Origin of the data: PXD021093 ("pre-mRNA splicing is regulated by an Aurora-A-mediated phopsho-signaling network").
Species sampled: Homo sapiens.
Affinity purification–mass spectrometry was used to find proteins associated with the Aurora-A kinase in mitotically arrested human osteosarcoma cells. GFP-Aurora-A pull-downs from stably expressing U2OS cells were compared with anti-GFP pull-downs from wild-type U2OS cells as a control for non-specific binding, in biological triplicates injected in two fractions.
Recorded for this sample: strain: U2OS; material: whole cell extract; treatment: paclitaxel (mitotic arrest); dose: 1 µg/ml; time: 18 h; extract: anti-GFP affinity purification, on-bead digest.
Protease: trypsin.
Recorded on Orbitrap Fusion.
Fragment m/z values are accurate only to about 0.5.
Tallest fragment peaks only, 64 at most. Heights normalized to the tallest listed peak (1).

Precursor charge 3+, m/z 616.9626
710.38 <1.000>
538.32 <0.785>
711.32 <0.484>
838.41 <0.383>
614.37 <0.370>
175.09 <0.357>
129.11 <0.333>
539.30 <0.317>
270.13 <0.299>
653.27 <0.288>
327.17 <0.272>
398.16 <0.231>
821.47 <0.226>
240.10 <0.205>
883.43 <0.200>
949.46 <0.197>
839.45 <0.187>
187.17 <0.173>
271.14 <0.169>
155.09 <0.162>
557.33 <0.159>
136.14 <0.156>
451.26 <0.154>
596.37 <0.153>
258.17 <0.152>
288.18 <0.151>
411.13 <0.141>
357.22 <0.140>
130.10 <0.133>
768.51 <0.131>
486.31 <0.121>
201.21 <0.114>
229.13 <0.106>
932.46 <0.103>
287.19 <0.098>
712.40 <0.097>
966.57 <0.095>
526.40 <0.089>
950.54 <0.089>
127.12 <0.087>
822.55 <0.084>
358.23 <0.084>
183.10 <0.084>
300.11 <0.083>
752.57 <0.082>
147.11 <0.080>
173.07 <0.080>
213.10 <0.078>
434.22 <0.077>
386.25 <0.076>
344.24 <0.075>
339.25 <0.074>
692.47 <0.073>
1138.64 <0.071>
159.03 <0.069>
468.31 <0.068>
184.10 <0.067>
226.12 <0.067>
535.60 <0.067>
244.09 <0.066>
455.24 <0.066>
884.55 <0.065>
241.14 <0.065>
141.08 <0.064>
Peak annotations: imm(Y) 136.14 | y1 175.09 | y3++ 226.12 | b2-H2O 240.10 | b2 258.17 | y2 288.18 | y5++ 327.17 | b3-H2O 339.25 | b3 357.22 | y3-NH3 434.22 | y3 451.26 | b4-H2O 468.31 | b4 486.31 | y4 538.32 | y4 13C 539.30 | b5 557.33 | b6-H2O 596.37 | b6 614.37 | y5 653.27 | y6-H2O 692.47 | y6 710.38 | b8 768.51 | y7-NH3 821.47 | y7-NH3 13C 822.55 | y7 838.41 | y7 13C 839.45 | b9 883.43 | b9 13C 884.55 | y8-NH3 949.46 | y8-NH3 13C 950.54 | y8 966.57 | y10 1138.64
Sequence: KEVEAGPGDQQGDSYLR
Assignment confidence: high
Elemental formula: C77H121N23O30; Error: +0.5 ppm; Explained intensity: 63%; Cleavages seen: 15 of 16; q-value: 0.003; Protein: WD repeat-containing protein 62 (WDR62, O43379); Species: Homo sapiens; Stretches of unproven order: K1-E2